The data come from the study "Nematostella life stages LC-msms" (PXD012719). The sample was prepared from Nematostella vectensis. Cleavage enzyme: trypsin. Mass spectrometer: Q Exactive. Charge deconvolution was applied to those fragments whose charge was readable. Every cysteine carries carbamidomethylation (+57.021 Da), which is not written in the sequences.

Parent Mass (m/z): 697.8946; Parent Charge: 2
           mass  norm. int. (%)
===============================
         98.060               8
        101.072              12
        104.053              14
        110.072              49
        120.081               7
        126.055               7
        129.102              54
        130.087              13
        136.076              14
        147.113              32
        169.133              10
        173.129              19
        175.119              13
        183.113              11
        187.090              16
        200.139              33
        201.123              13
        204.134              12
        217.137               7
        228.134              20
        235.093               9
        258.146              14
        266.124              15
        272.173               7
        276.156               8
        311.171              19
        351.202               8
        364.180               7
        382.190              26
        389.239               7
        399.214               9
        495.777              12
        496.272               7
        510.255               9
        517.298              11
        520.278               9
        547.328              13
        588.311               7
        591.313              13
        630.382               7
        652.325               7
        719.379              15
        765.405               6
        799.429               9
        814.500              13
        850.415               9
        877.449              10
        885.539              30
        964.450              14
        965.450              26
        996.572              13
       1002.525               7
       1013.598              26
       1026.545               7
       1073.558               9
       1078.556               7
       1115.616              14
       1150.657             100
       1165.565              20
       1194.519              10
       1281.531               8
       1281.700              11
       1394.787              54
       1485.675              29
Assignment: LMHQAALLGEALK - almost certain
Formula: C62H107N17O17S; Calculated monoisotopic mass: 1393.7752 Da; Bonds covered: 9 of 12; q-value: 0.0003; Protein: thioredoxin-disulfide reductase (NADPH) (NEMVEDRAFT_v1g188544, A7SDH7); Location: 166-178; Taxon: Nematostella vectensis; Precursor neutral mass: 1393.775 Da
Interpreted peaks:
101.072 immonium Q
104.053 immonium M
110.072 immonium H
129.102 y1-H2O
130.087 y1-NH3
147.113 y1
217.137 a2
364.180 b3-H2O
382.190 b3
517.298 y5
630.382 y6
652.325 b6
765.405 b7
814.500 y8
885.539 y9
996.572 y10-NH3
1013.598 y10
1150.657 y11
1281.700 y12
1394.787 prec